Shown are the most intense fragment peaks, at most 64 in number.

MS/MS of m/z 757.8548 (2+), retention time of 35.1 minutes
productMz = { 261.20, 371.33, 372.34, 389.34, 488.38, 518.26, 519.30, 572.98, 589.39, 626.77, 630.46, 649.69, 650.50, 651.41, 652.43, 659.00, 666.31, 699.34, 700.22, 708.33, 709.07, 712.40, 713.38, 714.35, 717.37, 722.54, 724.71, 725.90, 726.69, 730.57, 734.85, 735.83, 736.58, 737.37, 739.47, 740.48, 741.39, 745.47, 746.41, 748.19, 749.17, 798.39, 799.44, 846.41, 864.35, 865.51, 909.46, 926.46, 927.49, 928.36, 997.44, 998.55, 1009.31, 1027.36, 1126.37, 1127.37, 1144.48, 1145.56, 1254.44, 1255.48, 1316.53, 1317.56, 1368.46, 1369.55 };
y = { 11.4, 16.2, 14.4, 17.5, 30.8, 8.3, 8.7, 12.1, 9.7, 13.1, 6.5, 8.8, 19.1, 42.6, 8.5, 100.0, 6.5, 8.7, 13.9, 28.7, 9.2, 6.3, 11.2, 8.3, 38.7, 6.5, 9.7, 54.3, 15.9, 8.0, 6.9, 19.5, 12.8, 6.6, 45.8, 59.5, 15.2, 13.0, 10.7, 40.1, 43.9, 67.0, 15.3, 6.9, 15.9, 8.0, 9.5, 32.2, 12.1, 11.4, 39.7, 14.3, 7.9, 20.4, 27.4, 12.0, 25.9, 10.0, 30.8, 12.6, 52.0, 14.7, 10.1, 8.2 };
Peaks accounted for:
261.20 y(2)+
389.34 y(3)+
488.38 y(4)+
651.41 y(5)+
798.39 y(6)+
926.46 y(7)+
997.44 y(8)+
1144.48 y(9)+
572.98 y(9)++
630.46 y(10)++
1316.53 y(11)+
659.00 y(11)++
708.33 y(12)++
371.33 b(4)+
518.26 b(5)+
589.39 b(6)+
717.37 b(7)+
864.35 b(8)+
1027.36 b(9)+
1126.37 b(10)+
1254.44 b(11)+
1368.46 b(12)+
909.46 y(7)-NH3+
699.34 b(7)-H2O+
700.22 b(7)-NH3+
846.41 b(8)-H2O+
1009.31 b(9)-H2O+
749.17 parent-H2O++
652.43 y(5)+ M+1
799.44 y(6)+ M+1
865.51 b(8)+ M+1
927.49 y(7)+ M+1
998.55 y(8)+ M+1
1127.37 b(10)+ M+1
1145.56 y(9)+ M+1
1255.48 b(11)+ M+1
1317.56 y(11)+ M+1
1369.55 b(12)+ M+1
Possible identities:
1. VVGDM[Oxidation]AQFM[Dioxidation]VQNK (90%)
Modified residues: oxidation on M5 and dioxidation on M9; Chemical formula: C63H103N17O22S2; Theoretical neutral mass: 1513.6905 Da; Matched intensity: 66%; Bond coverage: 12 of 12; Measured neutral mass: 1513.695 Da; Order taken from the database: none

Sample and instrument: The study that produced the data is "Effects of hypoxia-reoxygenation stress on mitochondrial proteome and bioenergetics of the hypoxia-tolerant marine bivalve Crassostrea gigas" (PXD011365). Organism: Magallana gigas. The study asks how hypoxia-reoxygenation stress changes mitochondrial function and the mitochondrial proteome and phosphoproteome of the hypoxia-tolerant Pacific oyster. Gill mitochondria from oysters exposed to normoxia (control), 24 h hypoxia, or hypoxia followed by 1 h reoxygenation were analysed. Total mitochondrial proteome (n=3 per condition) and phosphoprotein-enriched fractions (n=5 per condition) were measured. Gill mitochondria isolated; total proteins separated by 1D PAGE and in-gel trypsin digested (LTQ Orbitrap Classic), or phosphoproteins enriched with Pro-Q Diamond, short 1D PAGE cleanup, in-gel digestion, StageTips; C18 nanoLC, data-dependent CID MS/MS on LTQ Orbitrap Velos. The sample: material: gill mitochondria. The peptides come from proteins digested with trypsin. Fragmentation was done with CID. Low-resolution MS/MS; allow 0.5 m/z on fragment masses.